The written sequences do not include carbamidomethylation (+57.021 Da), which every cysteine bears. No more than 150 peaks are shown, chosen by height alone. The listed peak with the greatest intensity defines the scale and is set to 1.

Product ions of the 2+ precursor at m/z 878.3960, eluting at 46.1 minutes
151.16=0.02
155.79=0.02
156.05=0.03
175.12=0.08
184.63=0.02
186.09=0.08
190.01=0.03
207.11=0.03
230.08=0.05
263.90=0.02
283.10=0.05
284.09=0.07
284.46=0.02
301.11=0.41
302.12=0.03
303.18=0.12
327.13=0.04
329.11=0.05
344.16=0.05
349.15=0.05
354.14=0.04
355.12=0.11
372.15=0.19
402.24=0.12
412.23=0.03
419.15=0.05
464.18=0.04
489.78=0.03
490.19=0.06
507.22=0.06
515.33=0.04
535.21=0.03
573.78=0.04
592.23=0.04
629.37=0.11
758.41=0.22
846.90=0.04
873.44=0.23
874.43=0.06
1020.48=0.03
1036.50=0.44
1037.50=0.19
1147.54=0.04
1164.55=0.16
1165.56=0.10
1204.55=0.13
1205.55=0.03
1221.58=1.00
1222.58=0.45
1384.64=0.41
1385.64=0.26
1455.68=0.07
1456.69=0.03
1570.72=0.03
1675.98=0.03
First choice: ANDAYGQYDENLVQR
Assignment confidence: secure
Could also be: n/a
Elemental formula: C74H110N22O28 | Error: -4.9 ppm | Matched intensity: 91% | Backbone bonds with an ion: 13 of 14 | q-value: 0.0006 | Precursor neutral mass: 1754.777 Da | Cleavage: one end was not made by the enzyme | Stretches of unproven order: A1-N2
Explained peaks:
* 1221.58 = y10
* 1222.58 = y10 iso1
* 1036.50 = y8
* 301.11 = b3
* 1384.64 = y11
* 1385.64 = y11 iso1
* 873.44 = y7
* 758.41 = y6
* 1037.50 = y8 iso1
* 372.15 = b4
* 1164.55 = y9
* 1204.55 = y10-NH3
* 303.18 = y2
* 402.24 = y3
* 355.12 = b4-NH3
* 629.37 = y5
* 1165.56 = y9 iso1
* 175.12 = y1
* 186.09 = b2
* 284.09 = b3-NH3
* 1455.68 = y12
* 874.43 = y7 iso1
* 507.22 = a5
* 349.15 = internal YGQ
* 230.08 = internal ND
* 344.16 = a4
* 283.10 = b3-H2O
* 464.18 = internal NDAY
* 592.23 = b6
* 1147.54 = y9-NH3
* 515.33 = y4
* 354.14 = b4-H2O
* 573.78 = y9-H2O++
* 1456.69 = y12 iso1
* 1570.72 = y13
* 535.21 = b5
* 302.12 = b3 iso1

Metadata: Enzyme used for proteolysis: trypsin. MS instrument: Orbitrap Fusion Lumos | fragmentation: HCD.